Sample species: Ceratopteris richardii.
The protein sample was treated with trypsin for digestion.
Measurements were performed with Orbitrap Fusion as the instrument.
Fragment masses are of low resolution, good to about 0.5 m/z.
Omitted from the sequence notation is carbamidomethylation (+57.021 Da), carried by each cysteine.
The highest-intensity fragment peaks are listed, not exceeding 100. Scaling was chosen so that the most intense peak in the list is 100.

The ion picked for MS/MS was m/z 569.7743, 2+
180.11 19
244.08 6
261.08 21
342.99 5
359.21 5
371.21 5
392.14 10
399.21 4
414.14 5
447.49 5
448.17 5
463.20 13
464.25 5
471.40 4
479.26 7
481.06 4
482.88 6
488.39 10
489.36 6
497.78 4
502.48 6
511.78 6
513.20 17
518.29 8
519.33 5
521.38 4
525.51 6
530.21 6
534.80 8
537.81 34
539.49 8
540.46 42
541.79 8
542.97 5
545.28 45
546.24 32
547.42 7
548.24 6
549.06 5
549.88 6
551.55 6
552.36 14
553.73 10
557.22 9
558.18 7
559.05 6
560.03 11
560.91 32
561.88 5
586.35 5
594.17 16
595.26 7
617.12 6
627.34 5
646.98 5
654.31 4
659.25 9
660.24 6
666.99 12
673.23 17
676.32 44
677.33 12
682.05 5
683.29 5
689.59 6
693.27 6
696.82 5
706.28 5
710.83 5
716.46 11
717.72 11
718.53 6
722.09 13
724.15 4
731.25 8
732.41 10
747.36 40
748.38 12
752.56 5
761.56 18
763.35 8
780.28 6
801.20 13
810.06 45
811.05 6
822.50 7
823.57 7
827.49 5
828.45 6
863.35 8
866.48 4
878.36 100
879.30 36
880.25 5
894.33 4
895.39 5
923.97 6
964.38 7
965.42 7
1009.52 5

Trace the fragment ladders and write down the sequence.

From precursor m/z 569.7743 and charge 2+, the neutral mass comes to 1137.534 Da.

The y ladder begins at 19.018 (water plus a proton) and is read from the C-terminus:
y 359.21: +340.19 = a stretch of undetermined residues
y 488.39: +129.18 = E
y 545.28: +56.89 = G
y 676.32: +131.04 = M
y 747.36: +71.04 = A
y 878.36: +131.00 = M
Step from the last y ion to MH+: 260.18 = a gap, perhaps E + M, or F + L/I, or L/I + M(+15.99), or P + Y

b series, N-terminal end first, starting from the mass of a proton (1.007):
b2 261.08: +260.07 = a gap, perhaps E + M, or F + L/I, or L/I + M(+15.99), or P + Y
b3 392.14: +131.06 = M
b4 463.20: +71.06 = A
b5 594.17: +130.97 = M
b 780.28: +186.11 = a gap, perhaps W, or A + D, or E + G, or S + V
b 964.38: +184.10 = a gap, perhaps A + L/I, or P + S
From the last b ion to the whole peptide (MH+, less water): 156.15 = R

Putting the steps together: <260.07>MAMGE<184.10>R. This is not a full sequence.

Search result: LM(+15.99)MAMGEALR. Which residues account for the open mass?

260.07: LM(+15.99), 260.119 by calculation
184.10: AL, 184.121 by calculation
Its calculated mass is 1137.534 Da, and the precursor gives 1137.534.

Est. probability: 0.98
What each peak is: 261.08 (b_2); 359.21 (y_3); 392.14 (b_3); 463.20 (b_4); 464.25 (b_4+i); 488.39 (y_4); 513.20 (y_9²⁺); 545.28 (y_5); 560.91 (parent-H2O²⁺); 594.17 (b_5); 595.26 (b_5+i); 659.25 (y_6-NH3); 676.32 (y_6); 677.33 (y_6+i); 747.36 (y_7); 748.38 (y_7+i); 780.28 (b_7); 878.36 (y_8); 879.30 (y_8+i); 964.38 (b_9)